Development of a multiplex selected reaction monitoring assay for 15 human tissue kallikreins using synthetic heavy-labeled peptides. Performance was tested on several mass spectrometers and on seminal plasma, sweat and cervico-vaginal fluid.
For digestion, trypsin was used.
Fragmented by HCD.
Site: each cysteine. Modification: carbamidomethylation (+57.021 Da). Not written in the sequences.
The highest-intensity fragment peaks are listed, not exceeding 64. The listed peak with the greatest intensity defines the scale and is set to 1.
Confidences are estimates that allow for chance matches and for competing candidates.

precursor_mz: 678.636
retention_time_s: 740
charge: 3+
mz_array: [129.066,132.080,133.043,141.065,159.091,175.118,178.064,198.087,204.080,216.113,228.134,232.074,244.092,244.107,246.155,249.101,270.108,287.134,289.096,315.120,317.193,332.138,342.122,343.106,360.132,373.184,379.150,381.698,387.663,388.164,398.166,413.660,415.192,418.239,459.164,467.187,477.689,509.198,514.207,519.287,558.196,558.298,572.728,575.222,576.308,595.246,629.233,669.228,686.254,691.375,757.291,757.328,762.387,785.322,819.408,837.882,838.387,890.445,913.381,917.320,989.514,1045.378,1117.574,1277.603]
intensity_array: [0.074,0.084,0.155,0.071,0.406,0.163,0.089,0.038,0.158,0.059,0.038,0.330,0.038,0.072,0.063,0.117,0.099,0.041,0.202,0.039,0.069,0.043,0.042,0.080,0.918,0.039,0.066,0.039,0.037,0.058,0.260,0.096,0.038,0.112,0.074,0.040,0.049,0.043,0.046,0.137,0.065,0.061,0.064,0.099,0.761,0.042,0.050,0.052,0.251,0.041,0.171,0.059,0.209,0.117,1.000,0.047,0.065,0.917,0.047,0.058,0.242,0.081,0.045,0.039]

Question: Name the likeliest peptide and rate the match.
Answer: CAQPGDQCQVAGWGTTAAR (prob. 0.99)

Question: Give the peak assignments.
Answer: y1 175.118 | y2 246.155 | y3 317.193 | y4 418.239 | y5 519.287 | y6 576.308 | y7 762.387 | y7++ 381.698 | y8 819.408 | y9 890.445 | y10 989.514 | y11 1117.574 | y12 1277.603 | y16++ 837.882 | b2 232.074 | b3 360.132 | b5 514.207 | b6 629.233 | b7 757.291 | b8 917.320 | b9 1045.378 | y6-H2O 558.298 | y7-NH3++ 373.184 | b3-H2O 342.122 | b3-NH3 343.106 | a1 133.043 | a2 204.080 | a3 332.138 | internal-AG 129.066 | internal-GW-CO 216.113 | internal-QV 228.134 | internal-DQ 244.092 | internal-GW 244.107 | internal-PGD 270.108 | internal-QC 289.096 | internal-CQV 388.164 | internal-QPGD 398.166 | internal-PGDQC 558.196 | internal-PGDQCQ 686.254 | imm(W) 159.091 | y16++ iso1 838.387

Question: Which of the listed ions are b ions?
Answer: b2, b3, b5, b6, b7, b8 and b9.

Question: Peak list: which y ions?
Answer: y1, y2, y3, y4, y5, y6, y7, y8, y9, y10, y11, y12 and y16.

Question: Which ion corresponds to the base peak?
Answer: m/z 819.408 is identified as y8, representing the last 8 residues (GWGTTAAR), charge 1+.

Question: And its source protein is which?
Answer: Kallikrein-10 (KLK10, O43240), residues 162 to 180.